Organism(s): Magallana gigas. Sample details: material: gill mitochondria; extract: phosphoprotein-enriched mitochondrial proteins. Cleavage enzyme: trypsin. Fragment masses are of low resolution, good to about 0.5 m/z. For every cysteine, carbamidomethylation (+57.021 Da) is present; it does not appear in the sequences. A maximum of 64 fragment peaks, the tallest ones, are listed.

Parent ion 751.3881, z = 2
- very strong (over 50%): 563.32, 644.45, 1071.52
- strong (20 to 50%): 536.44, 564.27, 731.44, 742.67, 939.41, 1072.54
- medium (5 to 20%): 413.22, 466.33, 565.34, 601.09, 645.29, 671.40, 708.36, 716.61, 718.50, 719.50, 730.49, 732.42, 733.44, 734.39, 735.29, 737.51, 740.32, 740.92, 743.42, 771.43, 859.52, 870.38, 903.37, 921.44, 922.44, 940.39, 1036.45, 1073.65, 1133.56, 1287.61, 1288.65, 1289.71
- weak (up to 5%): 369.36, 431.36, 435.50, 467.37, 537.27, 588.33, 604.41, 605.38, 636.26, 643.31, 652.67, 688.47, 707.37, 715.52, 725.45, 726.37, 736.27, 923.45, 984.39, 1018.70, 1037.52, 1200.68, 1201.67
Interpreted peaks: y3 369.36; b4-H2O 413.22; y4 466.33; y4 13C 467.37; y10 2+ 536.44; y5 563.32; y5 13C 564.27; b6 643.31; y12 2+ 644.45; y7 731.44; y7 13C 732.42; precursor-H2O 2+ 742.67; b7 771.43; y8 859.52; b9-H2O 921.44; b9 939.41; b9 13C 940.39; b10 1036.45; b10 13C 1037.52; y10 1071.52; y10 13C 1072.54; b11 1133.56; y11 1200.68; y11 13C 1201.67; y12 1287.61; y12 13C 1288.65
Possible identities:
#1 TISEPDQPAPPPPR (0.99)
Formula: C66H104N18O22
Monoisotopic mass: 1500.7573 Da
Explained intensity: 68%
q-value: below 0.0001
Observed mass: 1500.762 Da
Residues the ladder does not order: T1-I2, P5-D6, P8-A9, P12-R14